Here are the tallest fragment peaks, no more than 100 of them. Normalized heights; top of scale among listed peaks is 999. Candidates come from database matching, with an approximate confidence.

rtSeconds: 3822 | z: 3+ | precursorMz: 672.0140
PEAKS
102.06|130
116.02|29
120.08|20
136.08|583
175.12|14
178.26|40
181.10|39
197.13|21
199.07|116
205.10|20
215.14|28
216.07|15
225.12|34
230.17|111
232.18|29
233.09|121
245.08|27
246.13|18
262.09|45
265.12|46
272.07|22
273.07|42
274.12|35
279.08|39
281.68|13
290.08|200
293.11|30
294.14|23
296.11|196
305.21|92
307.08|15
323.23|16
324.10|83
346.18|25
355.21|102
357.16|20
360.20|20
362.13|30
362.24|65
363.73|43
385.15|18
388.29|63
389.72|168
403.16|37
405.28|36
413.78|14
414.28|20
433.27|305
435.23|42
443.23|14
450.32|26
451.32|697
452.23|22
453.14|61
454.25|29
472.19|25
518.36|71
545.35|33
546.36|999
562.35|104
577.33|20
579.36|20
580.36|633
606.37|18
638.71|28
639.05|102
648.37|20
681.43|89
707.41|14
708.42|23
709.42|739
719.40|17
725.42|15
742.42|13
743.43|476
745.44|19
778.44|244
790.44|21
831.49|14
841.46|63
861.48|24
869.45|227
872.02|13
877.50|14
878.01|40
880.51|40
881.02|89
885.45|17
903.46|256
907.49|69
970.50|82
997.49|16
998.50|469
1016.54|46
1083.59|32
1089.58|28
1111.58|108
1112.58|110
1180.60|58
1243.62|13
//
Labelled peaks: y1 +K(+304.21) (451.32); y2 +E (580.36); y3 +Y (743.43); y4 +C(+57.02) (903.46); y4++ (452.23); y5 +L (1016.54); b1 +(+304.21)-G (362.24); b2 +A (433.27); b3 +L (546.36); b4 +Y (709.42); b5 +C(+57.02) (869.45); b6 +E (998.50); b7 +L (1111.58); y2-H2O (562.35); y2-H2O++ (281.68); y3-H2O (725.42); y4-H2O (885.45); y4-H2O++ (443.23); a2 (405.28); a3 (518.36); a4 (681.43); a5 (841.46); a6 (970.50); a7 (1083.59); LC(+57.02)-CO internal (246.13); C(+57.02)E-CO internal (262.09); YE-CO internal (265.12); C(+57.02)E-H2O internal (272.07); LC(+57.02) internal (274.12); C(+57.02)E internal (290.08); YE internal (293.11); YC(+57.02)-CO internal (296.11); YC(+57.02) internal (324.10); C(+57.02)EL-H2O internal (385.15); C(+57.02)EL internal (403.16); YC(+57.02)E internal (453.14); E immonium (102.06); Y immonium (136.08); cleaved tag (305.21); b7 13C (1112.58)
Likeliest peptide: (+304.21)-GALYC(+57.02)ELC(+57.02)YEK(+304.21) - firm
Explained intensity: 75% | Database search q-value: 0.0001 | Protein match: PDZ and LIM domain protein 5 (Pdlim5, Q8CI51) | Position in protein: 458-468 | Taxon: Mus musculus | Neutral mass: 2013.020 Da

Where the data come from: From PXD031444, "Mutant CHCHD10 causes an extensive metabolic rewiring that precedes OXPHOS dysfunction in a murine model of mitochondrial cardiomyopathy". The sample derives from Mus musculus. Sample details: material: heart. Proteins were digested with trypsin. Tandem mass spectra were obtained on Orbitrap Fusion Lumos by means of HCD fragmentation.